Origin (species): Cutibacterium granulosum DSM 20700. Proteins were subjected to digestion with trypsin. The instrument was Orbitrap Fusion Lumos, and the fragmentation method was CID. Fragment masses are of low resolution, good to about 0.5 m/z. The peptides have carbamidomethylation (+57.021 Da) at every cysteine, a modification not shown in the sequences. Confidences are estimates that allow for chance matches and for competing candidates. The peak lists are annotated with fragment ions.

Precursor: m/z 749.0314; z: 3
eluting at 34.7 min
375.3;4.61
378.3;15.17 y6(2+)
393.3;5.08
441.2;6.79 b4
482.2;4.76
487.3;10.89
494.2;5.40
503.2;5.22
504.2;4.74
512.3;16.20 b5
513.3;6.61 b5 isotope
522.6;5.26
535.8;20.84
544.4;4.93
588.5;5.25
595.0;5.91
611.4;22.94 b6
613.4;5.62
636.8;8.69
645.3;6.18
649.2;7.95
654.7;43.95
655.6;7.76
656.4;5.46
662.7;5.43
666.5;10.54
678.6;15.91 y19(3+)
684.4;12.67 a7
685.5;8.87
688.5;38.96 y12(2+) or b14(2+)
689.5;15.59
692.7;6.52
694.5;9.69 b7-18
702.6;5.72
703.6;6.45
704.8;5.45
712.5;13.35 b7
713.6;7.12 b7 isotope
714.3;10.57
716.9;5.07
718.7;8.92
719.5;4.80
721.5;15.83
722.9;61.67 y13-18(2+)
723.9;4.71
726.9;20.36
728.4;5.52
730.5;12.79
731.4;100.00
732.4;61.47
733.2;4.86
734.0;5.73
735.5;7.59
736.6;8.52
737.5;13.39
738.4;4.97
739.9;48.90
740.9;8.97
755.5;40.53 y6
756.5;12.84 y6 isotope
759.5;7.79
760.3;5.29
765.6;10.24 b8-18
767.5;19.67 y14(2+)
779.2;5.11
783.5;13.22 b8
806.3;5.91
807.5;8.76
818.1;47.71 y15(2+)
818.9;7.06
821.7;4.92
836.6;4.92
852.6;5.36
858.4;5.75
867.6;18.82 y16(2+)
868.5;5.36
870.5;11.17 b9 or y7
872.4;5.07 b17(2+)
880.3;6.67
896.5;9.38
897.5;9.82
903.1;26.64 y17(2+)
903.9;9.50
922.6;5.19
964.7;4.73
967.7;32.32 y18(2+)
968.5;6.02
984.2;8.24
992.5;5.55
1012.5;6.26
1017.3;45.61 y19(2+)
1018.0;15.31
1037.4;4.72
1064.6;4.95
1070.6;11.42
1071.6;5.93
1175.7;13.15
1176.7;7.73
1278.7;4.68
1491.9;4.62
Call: LVVEAVTASGEM(+15.99)DGDPRPTER, secure
Calculated mass: 2244.0692 Da | Cleavages seen: 9 of 20 | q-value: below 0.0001 | Species: Cutibacterium granulosum | Residues the ladder does not order: L1-V2, S9-D15, P16-R17, P18-R21